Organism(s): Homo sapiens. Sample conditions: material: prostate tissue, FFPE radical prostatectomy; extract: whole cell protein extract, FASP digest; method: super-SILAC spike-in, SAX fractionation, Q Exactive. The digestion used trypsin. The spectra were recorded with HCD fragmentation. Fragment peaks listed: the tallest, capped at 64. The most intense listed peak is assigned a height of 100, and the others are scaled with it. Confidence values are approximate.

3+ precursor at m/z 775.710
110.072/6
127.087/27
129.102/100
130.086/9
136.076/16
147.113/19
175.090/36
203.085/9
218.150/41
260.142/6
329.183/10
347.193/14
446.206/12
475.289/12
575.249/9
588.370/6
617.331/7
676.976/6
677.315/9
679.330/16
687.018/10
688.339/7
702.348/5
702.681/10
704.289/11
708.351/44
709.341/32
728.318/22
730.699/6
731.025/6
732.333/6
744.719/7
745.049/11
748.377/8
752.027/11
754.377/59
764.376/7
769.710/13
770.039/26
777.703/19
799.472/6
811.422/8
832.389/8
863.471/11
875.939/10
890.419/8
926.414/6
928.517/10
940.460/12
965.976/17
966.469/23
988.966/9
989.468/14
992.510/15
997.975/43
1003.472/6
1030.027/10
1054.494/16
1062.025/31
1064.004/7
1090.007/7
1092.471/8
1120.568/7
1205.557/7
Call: AMKDEEKMEIQEM(+15.99)QLKEAK (0.50) / AMKDEEKMELQEM(+15.99)QLKEAK (0.50)
Measured neutral mass: 2324.108 Da
Explained peaks, assuming the first: 129.102 = y1-18 | 754.377 = parent-64^3 | 708.351 = y17^3 | 997.975 = y16^2 | 218.150 = y2 | 175.090 = a2 | 1062.025 = y17^2 | 770.039 = parent-17^3 | 147.113 = y1 | 965.976 = y16-64^2 | 1054.494 = b17^2 | 992.510 = y8 | 989.468 = y16-17^2 | 347.193 = y3 | 769.710 = parent-18^3 | 446.206 = b4 | 475.289 = y4 | 940.460 = y15^2 | 863.471 = y7 | 704.289 = b6 | 752.027 = y18^3 | 1030.027 = y17-64^2 | 329.183 = y3-18 | 928.517 = y8-64 | 875.939 = y14^2 | 988.966 = y16-18^2 | 203.085 = b2 | 575.249 = b5 | 130.086 = y1-17 | 832.389 = b7 | 1092.471 = b9 | 811.422 = y13^2 | 1090.007 = b18^2 | 1120.568 = y9 | 617.331 = y10^2 | 1205.557 = b10 | 260.142 = int(MK) | 799.472 = y7-64 | 588.370 = y5